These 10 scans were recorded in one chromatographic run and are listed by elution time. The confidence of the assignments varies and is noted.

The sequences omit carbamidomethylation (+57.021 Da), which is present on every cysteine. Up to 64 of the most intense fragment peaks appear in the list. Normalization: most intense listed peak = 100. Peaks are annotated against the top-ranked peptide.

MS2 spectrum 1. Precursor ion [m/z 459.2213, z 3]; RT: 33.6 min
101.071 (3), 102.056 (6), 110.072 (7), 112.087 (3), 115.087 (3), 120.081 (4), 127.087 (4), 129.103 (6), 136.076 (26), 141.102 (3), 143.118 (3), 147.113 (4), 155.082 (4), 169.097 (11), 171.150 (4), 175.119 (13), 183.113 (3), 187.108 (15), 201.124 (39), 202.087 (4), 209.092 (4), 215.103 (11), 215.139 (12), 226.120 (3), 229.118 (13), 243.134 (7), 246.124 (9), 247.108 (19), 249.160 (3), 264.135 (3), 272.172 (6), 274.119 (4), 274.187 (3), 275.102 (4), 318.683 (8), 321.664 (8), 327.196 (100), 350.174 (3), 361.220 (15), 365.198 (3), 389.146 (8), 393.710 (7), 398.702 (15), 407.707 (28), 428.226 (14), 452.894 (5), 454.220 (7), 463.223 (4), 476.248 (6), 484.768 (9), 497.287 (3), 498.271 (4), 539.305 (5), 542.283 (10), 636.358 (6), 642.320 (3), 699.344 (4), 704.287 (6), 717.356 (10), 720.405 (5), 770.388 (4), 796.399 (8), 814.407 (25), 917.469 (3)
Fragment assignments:
m/z 175.119: y1
m/z 272.172: y2
m/z 327.196: y5^2
m/z 428.226: y7^2
m/z 484.768: y8^2
m/z 542.283: y9^2
m/z 539.305: y4-NH3
m/z 636.358: y5-NH3
m/z 318.683: y5-NH3^2
m/z 274.119: b2-H2O
m/z 275.102: b2-NH3
m/z 389.146: b3-H2O
m/z 704.287: b6-H2O
m/z 101.071: a1
m/z 264.135: a2
m/z 452.894: p-H2O^3
m/z 112.087: imm R-NH3
m/z 136.076: imm Y
Sequence: QYDISDPQRPR isolated at M+1
Estimated probability: 0.85
Other contenders: something else, probability 0.15
Bond coverage: 6 of 10

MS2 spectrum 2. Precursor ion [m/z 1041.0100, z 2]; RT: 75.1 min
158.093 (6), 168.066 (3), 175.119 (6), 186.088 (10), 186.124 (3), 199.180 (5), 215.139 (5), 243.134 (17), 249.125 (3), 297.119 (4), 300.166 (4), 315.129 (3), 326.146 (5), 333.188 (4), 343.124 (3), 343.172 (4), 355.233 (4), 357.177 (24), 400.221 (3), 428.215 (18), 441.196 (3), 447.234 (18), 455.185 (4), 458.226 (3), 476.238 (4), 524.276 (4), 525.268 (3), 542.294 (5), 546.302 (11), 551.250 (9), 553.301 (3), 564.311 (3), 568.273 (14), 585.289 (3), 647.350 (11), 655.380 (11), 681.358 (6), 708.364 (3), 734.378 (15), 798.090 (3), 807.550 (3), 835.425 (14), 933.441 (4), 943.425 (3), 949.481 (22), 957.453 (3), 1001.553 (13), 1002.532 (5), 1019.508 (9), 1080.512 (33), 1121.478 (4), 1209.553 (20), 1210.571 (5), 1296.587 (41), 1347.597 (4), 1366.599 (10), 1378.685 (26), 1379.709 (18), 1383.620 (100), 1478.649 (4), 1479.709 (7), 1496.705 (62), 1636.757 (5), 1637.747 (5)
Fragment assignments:
m/z 175.119: y1
m/z 333.188: y3
m/z 447.234: y4
m/z 546.302: y5
m/z 647.350: y6
m/z 734.378: y7
m/z 835.425: y8
m/z 949.481: y9
m/z 1080.512: y10
m/z 1209.553: y11
m/z 1296.587: y12
m/z 1383.620: y13
m/z 1496.705: y14
m/z 243.134: b2
m/z 357.177: b3
m/z 428.215: b4
m/z 158.093: y1-NH3
m/z 1366.599: y13-NH3
m/z 1636.757: y15-NH3
m/z 568.273: b5-NH3
m/z 681.358: b6-NH3
m/z 215.139: a2
m/z 400.221: a4
m/z 186.088: internal-NA
m/z 297.119: internal-ENA-H2O
m/z 315.129: internal-ENA
m/z 343.172: internal-NAR[+0.9840]
m/z 1637.747: y15-NH3 iso1
Sequence: LENAR[+0.9840]LSSEMNTSTVNSAR
Estimated probability: 0.90
Other contenders: n/a
Mass error: +9.6 ppm; Bond coverage: 16 of 18

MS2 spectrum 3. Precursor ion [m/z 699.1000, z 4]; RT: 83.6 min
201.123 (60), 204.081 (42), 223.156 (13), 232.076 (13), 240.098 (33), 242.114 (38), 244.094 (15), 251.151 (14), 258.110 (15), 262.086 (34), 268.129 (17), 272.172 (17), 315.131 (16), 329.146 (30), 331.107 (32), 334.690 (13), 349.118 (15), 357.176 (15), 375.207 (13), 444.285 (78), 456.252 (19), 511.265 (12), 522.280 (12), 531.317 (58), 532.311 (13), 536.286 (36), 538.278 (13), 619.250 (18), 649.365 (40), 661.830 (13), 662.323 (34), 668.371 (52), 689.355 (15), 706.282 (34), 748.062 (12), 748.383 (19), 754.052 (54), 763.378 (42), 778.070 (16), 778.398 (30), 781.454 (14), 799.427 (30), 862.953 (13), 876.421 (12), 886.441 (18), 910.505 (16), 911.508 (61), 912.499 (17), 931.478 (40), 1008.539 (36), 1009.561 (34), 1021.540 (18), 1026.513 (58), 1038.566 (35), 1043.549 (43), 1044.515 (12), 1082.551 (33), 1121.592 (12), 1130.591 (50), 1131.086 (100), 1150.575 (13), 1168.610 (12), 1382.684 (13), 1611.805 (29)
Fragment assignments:
m/z 444.285: y4
m/z 531.317: y5
m/z 668.371: y6
m/z 334.690: y6^2
m/z 781.454: y7
m/z 910.505: y8
m/z 1038.566: y9
m/z 1382.684: y12
m/z 1611.805: y14
m/z 862.953: y15^2
m/z 931.478: y16^2
m/z 1130.591: y20^2
m/z 754.052: y20^3
m/z 201.123: b2
m/z 1021.540: y9-NH3
m/z 511.265: y9-NH3^2
m/z 1150.575: y10-NH3
m/z 1121.592: y20-H2O^2
m/z 331.107: internal-STC-H2O
m/z 349.118: internal-STC
m/z 357.176: internal-APST
m/z 536.286: internal-PSTLH
m/z 649.365: internal-PSTLHI
m/z 911.508: y8 iso1
m/z 1131.086: y20^2 iso1
Sequence: ISTCAPSTLHITQNTEQELHSPTVK isolated at M+1
Estimated probability: 0.40
Other contenders: ISTCAPSTLHITQ[+0.9840]NTEQELHSPTVK, probability 0.25; ISTCAPSTLHITQN[+0.9840]TEQELHSPTVK, probability 0.20; something else, probability 0.15

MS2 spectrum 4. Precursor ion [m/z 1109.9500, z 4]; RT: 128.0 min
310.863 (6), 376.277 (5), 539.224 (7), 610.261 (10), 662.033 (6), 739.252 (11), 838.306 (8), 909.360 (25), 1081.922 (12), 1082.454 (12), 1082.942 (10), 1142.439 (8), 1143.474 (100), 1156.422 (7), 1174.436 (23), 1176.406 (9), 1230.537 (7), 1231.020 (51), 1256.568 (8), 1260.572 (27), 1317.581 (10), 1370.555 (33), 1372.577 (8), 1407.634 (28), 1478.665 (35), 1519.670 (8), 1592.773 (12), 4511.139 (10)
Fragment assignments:
m/z 739.252: y5
m/z 909.360: y7
m/z 1143.474: y9
m/z 1256.568: y10
m/z 1081.922: y18^2
m/z 1230.537: y21^2
m/z 1174.436: b10
m/z 1370.555: b12
m/z 1156.422: b10-H2O
Sequence: DIGCDQHTSCPVGQTCCPSLGGSWACCQLPHAVCCEDR isolated at M+1
Estimated probability: 0.50
Other contenders: DIGCDQHTSCPVGQTCCPSLGGSWACCQ[+0.9840]LPHAVCCEDR, probability 0.10; something else, probability 0.40
Either deamidation, or the instrument picked a heavier isotope.

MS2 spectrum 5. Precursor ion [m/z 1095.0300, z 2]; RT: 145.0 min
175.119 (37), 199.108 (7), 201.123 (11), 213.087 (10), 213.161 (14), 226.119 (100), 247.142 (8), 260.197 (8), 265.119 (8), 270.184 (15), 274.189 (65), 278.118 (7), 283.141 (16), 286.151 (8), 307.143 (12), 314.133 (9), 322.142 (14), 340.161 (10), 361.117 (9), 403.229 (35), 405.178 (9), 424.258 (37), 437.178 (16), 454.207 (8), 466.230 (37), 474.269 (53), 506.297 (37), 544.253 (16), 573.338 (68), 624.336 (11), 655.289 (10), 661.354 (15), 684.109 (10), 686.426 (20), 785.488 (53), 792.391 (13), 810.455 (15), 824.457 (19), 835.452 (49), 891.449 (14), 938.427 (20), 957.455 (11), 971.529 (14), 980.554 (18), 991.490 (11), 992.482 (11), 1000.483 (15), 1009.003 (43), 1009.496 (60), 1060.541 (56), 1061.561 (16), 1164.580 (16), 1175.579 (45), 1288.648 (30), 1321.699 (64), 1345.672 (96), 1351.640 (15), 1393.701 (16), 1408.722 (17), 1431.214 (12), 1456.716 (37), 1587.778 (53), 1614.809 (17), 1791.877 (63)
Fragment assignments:
m/z 175.119: y1
m/z 274.189: y2
m/z 403.229: y3
m/z 474.269: y4
m/z 573.338: y5
m/z 686.426: y6
m/z 785.488: y7
m/z 1060.541: y9
m/z 1175.579: y10
m/z 1288.648: y11
m/z 1345.672: y12
m/z 1587.778: y14
m/z 1791.877: y16
m/z 1009.003: y18^2
m/z 454.207: b5
m/z 1456.716: y13-NH3
m/z 1000.483: y18-NH3^2
m/z 437.178: b5-NH3
m/z 213.161: internal-VI
m/z 226.119: internal-PQ
m/z 283.141: internal-PQG
m/z 340.161: internal-NPQ
m/z 544.253: internal-PQGFN
m/z 1009.496: y18^2 iso1
Sequence: GNPQGFNQGLDCDVIVAEVR isolated at M+1
Estimated probability: 0.90
Other contenders: n/a
Bond coverage: 15 of 19

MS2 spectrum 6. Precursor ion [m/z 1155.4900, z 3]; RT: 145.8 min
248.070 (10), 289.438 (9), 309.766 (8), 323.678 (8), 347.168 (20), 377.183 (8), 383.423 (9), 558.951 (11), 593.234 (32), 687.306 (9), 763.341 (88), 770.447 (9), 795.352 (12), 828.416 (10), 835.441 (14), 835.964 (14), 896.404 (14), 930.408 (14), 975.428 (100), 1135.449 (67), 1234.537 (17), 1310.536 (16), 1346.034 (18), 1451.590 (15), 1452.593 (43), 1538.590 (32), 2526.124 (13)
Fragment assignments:
m/z 347.168: y3
m/z 593.234: y5
m/z 763.341: y7
m/z 975.428: y9
m/z 1135.449: y10
m/z 1234.537: y11
m/z 1451.590: y13
m/z 1538.590: y14
m/z 1452.593: y26^2
m/z 248.070: internal-SC
Sequence: ALSCQTLAAGYYHTECVSGCVCPDGLMDDGR isolated at M+1
Estimated probability: 0.90
Other contenders: n/a
Bond coverage: 9 of 30

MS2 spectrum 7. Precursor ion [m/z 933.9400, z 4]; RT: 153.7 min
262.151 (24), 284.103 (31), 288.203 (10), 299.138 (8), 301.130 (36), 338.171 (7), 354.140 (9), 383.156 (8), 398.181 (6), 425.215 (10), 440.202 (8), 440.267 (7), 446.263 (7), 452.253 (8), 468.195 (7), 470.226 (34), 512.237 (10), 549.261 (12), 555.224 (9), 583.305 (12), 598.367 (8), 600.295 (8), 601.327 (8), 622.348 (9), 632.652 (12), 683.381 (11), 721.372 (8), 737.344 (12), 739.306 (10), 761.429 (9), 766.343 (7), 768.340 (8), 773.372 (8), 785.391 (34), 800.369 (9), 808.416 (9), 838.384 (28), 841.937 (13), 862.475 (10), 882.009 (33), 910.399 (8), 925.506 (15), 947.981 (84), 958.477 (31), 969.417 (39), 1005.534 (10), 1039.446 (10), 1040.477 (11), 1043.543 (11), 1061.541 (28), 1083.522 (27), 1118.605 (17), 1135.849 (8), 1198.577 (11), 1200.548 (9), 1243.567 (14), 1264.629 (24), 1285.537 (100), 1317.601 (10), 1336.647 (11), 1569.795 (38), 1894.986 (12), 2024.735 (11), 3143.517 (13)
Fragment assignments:
m/z 598.367: y5
m/z 761.429: y6
m/z 862.475: y7
m/z 1264.629: y10
m/z 1569.795: y13
m/z 785.391: y13^2
m/z 841.937: y14^2
m/z 947.981: y16^2
m/z 1061.541: y18^2
m/z 301.130: b2
m/z 398.181: b3
m/z 910.399: b8
m/z 1039.446: b9
m/z 284.103: b2-NH3
m/z 468.195: b4-NH3
m/z 555.224: internal-PPACE
Sequence: WNPSPPACEPNSCINLPDIPHASWETYPRPTK isolated at M+1
Estimated probability: 0.45
Other contenders: WNPSPPACEPN[+0.9840]SCINLPDIPHASWETYPRPTK, probability 0.40; something else, probability 0.15
Either deamidation, or the instrument picked a heavier isotope.

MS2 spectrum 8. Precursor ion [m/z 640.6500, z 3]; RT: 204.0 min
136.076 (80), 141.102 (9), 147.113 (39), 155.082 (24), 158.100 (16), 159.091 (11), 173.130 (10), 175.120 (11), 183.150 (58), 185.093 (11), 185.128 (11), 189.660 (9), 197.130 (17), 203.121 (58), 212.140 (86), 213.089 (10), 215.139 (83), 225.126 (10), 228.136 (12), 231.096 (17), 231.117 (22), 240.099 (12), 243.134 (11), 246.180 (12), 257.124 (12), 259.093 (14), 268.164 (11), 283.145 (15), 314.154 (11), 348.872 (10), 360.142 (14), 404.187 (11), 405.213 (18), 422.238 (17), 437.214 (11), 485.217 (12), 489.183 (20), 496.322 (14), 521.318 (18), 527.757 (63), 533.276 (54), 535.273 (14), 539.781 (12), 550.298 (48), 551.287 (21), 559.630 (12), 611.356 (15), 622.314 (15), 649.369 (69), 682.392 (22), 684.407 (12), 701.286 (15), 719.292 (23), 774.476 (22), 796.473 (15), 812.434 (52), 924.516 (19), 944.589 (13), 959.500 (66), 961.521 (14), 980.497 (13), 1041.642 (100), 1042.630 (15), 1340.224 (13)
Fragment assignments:
m/z 147.113: y1
m/z 422.238: y3
m/z 550.298: y4
m/z 649.369: y5
m/z 812.434: y6
m/z 959.500: y7
m/z 231.117: b2
m/z 719.292: b6
m/z 405.213: y3-NH3
m/z 533.276: y4-NH3
m/z 314.154: b3-H2O
m/z 701.286: b6-H2O
m/z 203.121: a2
m/z 360.142: internal-TEE
m/z 489.183: internal-TEEE
m/z 136.076: imm Y
Sequence: MVTEEEIQFYVQQFK isolated at M+1
Estimated probability: 0.90
Other contenders: n/a
Bond coverage: 8 of 14

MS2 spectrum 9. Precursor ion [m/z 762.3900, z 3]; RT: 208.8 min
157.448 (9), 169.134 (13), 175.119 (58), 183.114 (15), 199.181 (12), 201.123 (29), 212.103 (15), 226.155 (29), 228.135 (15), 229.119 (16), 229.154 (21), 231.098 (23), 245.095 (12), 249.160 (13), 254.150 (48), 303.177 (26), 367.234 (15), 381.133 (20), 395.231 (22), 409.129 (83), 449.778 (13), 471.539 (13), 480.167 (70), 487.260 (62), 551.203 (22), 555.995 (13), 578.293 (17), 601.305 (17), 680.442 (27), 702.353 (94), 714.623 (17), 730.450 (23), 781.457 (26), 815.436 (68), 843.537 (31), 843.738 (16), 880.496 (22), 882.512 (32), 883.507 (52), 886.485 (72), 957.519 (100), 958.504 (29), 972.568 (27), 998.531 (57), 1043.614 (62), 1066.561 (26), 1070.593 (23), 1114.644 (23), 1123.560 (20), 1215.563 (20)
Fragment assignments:
m/z 175.119: y1
m/z 303.177: y2
m/z 487.260: y4
m/z 601.305: y5
m/z 702.353: y6
m/z 815.436: y7
m/z 886.485: y8
m/z 957.519: y9
m/z 1070.593: y10
m/z 231.098: b2
m/z 1215.563: b10
Sequence: TEASKYIMQYIAAITNPSQR
Estimated probability: 0.99
Other contenders: n/a
Mass error: -1.7 ppm; Bond coverage: 10 of 19

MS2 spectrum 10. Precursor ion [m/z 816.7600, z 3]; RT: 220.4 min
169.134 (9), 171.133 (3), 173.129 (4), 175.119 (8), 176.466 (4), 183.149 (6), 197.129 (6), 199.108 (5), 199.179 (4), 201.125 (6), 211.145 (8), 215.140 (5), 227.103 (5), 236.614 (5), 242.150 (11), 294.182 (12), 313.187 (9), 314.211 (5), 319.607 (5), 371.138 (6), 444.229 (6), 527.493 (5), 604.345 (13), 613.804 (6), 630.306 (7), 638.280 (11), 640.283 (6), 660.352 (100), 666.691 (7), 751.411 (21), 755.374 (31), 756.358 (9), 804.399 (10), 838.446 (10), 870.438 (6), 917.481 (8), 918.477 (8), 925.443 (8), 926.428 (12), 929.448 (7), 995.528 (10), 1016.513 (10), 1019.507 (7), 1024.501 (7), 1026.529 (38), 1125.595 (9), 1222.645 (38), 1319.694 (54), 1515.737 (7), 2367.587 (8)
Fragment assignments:
m/z 175.119: y1
m/z 604.345: y6
m/z 751.411: y7
m/z 838.446: y8
m/z 1026.529: y10
m/z 1125.595: y11
m/z 1222.645: y12
m/z 1319.694: y13
m/z 660.352: y13^2
m/z 242.150: b2
m/z 313.187: b3
m/z 444.229: b4
m/z 630.306: b5
m/z 169.134: internal-PV-CO
m/z 173.129: internal-SL-CO
m/z 183.149: internal-LP-CO
m/z 197.129: internal-PV
m/z 201.125: internal-SL
m/z 211.145: internal-LP
m/z 294.182: internal-PPV
Sequence: LQAMWGQ[+0.9840]SLLPPVSTSFTTGGLR
Estimated probability: 0.80
Other contenders: LQAMWGQSLLPPVSTSFTTGGLR isolated at M+1, probability 0.15
Either deamidation, or the instrument picked a heavier isotope.

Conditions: Material from Homo sapiens was analysed. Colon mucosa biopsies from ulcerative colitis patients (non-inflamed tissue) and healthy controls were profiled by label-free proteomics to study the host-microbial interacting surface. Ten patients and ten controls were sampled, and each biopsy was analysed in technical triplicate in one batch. The sample: material: colon mucosa biopsy (sigmoid); clinical group: ulcerative colitis (non-inflamed tissue); method: nanoLC C18, Q Exactive Plus, positive DDA, label-free. The sample was digested using trypsin. Fragmentation was carried out by HCD.